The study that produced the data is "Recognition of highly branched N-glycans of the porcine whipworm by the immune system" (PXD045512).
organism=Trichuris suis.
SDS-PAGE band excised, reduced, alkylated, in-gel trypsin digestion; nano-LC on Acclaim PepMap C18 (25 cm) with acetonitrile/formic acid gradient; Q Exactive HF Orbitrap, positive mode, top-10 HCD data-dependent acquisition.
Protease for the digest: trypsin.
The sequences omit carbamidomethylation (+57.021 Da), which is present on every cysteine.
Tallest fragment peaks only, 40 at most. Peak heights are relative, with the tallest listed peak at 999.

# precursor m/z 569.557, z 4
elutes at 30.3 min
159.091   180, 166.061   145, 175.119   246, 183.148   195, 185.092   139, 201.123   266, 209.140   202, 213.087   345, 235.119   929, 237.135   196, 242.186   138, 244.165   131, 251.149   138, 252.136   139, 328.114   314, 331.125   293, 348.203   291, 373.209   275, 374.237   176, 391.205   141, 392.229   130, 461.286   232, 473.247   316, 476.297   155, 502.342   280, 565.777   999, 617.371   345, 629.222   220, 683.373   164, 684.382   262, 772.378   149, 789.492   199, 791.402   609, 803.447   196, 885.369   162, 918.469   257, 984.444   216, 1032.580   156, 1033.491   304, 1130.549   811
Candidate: LKPHLLSQDLPDDWDKGAVK
How sure: 0.99
Modifications: none
Calculated monoisotopic mass: 2274.2008 Da
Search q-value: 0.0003
Organism: Trichuris suis
Measured neutral mass: 2274.199 Da
Order not shown by the fragments: L1-K2, P3-H4, L5-S7, Q8-D9, G17-K20
What each peak is: 374.237 y4; 502.342 y5 +K; 617.371 y6 +D; 803.447 y7 +W; 918.469 y8 +D; 1033.491 y9 +D; 1130.549 y10 +P; 565.777 y10^2; 242.186 b2 +LK; 476.297 b4 +PH; 789.492 b7 +LLS; 1032.580 b9 +QD; 328.114 internal PDD; 331.125 internal SQD; 348.203 internal PHL; 461.286 internal PHLL; 629.222 internal PDDWD; 159.091 Imm-W